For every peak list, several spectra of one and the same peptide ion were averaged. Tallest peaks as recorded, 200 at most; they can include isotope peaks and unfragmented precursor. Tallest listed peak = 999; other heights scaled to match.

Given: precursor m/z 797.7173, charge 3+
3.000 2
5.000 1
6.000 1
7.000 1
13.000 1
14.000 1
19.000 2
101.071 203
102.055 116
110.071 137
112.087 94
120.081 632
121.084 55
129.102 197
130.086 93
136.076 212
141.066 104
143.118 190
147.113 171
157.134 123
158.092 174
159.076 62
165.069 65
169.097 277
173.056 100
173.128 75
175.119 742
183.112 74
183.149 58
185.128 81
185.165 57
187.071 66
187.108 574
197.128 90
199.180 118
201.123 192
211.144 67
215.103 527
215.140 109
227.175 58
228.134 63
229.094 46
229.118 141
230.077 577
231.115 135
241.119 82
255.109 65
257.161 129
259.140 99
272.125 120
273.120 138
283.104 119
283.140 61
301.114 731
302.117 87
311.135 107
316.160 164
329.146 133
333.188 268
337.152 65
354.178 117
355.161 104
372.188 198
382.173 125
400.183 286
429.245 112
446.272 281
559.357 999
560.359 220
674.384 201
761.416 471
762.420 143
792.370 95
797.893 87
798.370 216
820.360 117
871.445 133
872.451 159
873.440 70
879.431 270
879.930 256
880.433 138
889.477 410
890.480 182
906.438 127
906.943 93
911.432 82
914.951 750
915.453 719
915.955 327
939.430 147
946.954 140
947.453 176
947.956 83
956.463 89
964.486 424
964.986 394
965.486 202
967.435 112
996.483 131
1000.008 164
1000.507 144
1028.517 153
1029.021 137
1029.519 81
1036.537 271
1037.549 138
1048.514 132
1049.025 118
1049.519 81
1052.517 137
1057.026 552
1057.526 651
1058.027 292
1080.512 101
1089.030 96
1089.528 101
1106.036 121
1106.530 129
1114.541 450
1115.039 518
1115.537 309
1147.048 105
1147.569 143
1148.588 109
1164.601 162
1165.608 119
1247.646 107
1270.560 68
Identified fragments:
175.12 → y1
333.19 → y3
446.27 → y4
559.36 → y5
674.38 → y6
761.42 → y7
889.48 → y8
1036.54 → y9
1164.60 → y10
820.36 → b9
1080.51 → b11
158.09 → y1-NH3
259.14 → y2-NH3
316.16 → y3-NH3
429.25 → y4-NH3
872.45 → y8-NH3
1147.57 → y10-NH3
1247.65 → y11-CH4SO
792.37 → a9
1052.52 → a11
228.13 → int. GAV
101.07 → immonium Q
112.09 → immonium R-NH3
120.08 → immonium F
121.08 → immonium F 13C
560.36 → y5 13C
762.42 → y7 13C
873.44 → y8-NH3 13C
890.48 → y8 13C
1037.55 → y9 13C
1148.59 → y10-NH3 13C
1165.61 → y10 13C
Peptide candidates:
- VDGGAVANNFLM(+15.99)QFQSDILGTR plus a sodium ion in place of a proton (+21.982 Da), site not determined (99%)
Protein's organism: Escherichia coli

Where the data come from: The sample comes from Escherichia coli. Frag. method: HCD.